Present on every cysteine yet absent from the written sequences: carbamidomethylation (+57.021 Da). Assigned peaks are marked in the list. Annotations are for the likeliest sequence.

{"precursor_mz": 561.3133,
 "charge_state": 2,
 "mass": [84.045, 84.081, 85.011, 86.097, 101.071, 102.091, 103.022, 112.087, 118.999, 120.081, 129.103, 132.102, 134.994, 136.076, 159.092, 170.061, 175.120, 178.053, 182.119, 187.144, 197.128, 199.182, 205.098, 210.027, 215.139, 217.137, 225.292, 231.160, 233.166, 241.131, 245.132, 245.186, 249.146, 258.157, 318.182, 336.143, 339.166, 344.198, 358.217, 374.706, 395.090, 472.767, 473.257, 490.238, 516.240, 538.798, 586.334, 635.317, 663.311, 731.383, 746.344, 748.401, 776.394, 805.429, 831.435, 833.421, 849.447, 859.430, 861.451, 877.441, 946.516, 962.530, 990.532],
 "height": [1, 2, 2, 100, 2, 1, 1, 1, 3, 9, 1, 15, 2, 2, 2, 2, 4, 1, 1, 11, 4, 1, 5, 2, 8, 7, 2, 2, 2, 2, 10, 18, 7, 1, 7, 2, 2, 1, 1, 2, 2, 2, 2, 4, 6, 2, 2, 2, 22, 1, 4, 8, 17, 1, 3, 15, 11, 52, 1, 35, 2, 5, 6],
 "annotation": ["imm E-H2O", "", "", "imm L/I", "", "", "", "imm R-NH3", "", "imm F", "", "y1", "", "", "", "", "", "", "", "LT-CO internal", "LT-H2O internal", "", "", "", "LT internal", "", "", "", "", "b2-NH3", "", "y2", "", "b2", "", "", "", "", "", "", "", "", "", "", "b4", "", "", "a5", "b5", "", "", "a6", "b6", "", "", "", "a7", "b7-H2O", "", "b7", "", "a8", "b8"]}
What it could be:
#1 TREEFLTLL (99%)
Elemental formula: C51H84N12O16
Theoretical neutral mass: 1120.6128 Da
Mass error: -0.7 ppm
Bond coverage: 6 of 8
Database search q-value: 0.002
Source protein: GTP cyclohydrolase 1 (FOL2, P51601)
Taxon: Saccharomyces cerevisiae
Neutral mass: 1120.612 Da
Order not shown by the fragments: T1-R2

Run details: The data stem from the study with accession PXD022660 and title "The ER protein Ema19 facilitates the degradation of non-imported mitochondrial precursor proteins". Species listed for the study: Chlamydomonas reinhardtii and Saccharomyces cerevisiae. Sample details: material: cell lysate; medium: full medium with 2% glucose; extract: GFP-Trap co-immunoprecipitation, on-bead tryptic digest. The peptides result from digestion with trypsin. Instrument used: Q Exactive HF. Fragment m/z values are singly charged equivalents where a charge could be assigned, and as recorded otherwise.